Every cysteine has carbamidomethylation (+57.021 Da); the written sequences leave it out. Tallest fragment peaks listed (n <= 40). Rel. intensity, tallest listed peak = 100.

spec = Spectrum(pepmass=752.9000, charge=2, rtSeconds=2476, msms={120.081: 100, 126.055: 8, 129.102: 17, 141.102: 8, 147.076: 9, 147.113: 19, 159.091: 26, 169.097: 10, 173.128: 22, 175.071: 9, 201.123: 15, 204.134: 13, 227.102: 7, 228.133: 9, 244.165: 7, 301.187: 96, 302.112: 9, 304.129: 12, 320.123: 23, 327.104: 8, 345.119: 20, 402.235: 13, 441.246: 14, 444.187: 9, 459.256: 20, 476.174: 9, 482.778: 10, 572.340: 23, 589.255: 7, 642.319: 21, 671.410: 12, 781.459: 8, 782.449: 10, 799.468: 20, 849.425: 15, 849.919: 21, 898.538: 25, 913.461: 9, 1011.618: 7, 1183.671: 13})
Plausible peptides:
* SSFGDLVQVLGTPGK: 90%
Chemical formula: C67H109N17O22; Calculated monoisotopic mass: 1503.7933 Da; Explained intensity: 68%; Backbone bonds with an ion: 12 of 14; From protein: NHL repeat-containing protein 3 (NHLRC3, Q5JS37); Residues: 139-153; Species: Homo sapiens
Ions assigned: y1+ 147.11, y2+ 204.13, y3+ 301.19, y4+ 402.24, y5+ 459.26, y6+ 572.34, y7+ 671.41, y8+ 799.47, y9+ 898.54, y10+ 1011.62, y12+ 1183.67, b2+ 175.07, y1-H2O+ 129.10, y5-H2O+ 441.25, y8-H2O+ 781.46, y8-NH3+ 782.45, b3-H2O+ 304.13, b5-H2O+ 476.17, b6-H2O+ 589.26, a2+ 147.08, int. VQ 228.13, int. FGD 320.12, Imm-F 120.08

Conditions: Origin (species): Homo sapiens. The sample: material: urine; clinical group: healthy; extract: protein fraction (ultrafiltration retentate, digested); fraction: fraction 3-5; method: LC-MS/MS, Q Exactive. Precursor fragmentation: HCD.